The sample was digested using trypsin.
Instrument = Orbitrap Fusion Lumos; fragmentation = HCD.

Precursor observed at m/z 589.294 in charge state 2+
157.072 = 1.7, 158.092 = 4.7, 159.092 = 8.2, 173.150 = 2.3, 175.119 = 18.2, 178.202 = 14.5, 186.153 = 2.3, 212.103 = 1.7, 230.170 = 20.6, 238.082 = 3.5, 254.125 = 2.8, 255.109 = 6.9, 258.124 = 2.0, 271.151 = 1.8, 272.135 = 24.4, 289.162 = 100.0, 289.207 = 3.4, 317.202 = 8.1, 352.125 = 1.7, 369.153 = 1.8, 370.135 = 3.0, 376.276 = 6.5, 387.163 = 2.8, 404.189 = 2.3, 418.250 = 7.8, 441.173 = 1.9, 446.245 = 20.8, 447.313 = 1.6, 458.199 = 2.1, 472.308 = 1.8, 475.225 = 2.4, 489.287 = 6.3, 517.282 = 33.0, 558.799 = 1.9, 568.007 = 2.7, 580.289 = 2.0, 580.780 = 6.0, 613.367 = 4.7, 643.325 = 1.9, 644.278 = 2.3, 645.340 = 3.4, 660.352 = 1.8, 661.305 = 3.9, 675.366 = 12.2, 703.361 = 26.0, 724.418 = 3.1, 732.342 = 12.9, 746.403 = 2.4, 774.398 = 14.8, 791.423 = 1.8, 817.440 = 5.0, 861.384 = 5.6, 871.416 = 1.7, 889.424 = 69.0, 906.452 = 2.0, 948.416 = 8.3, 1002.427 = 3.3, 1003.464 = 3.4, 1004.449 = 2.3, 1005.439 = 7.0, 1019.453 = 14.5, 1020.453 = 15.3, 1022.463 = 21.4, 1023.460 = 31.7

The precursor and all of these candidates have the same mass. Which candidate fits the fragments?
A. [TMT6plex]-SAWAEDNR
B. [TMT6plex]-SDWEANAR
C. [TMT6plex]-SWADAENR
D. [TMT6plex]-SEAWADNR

[TMT6plex]-SEAWADNR, listed as D. b and y ion matches: 8 for A, 4 for B, 6 for C and 14 for D.

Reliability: confident, 99%
Annotated peaks: y1-NH3 = 158.092, Imm-W = 159.092, y1 = 175.119, tag ion = 230.170, internal-AW = 258.124, y2-H2O = 271.151, y2-NH3 = 272.135, y2 = 289.162, a1 = 289.207, b1 = 317.202, y3-NH3 = 387.163, y3 = 404.189, a2 = 418.250, b2 = 446.245, y4-NH3 = 458.199, y4 = 475.225, a3 = 489.287, b3 = 517.282, precursor-H2O²⁺ = 580.289, precursor-NH3²⁺ = 580.780, y5-NH3 = 644.278, y5 = 661.305, a4 = 675.366, b4 = 703.361, y6 = 732.342, a5 = 746.403, b5 = 774.398, y7 = 861.384, b6-H2O = 871.416, b6 = 889.424, b7 = 1003.464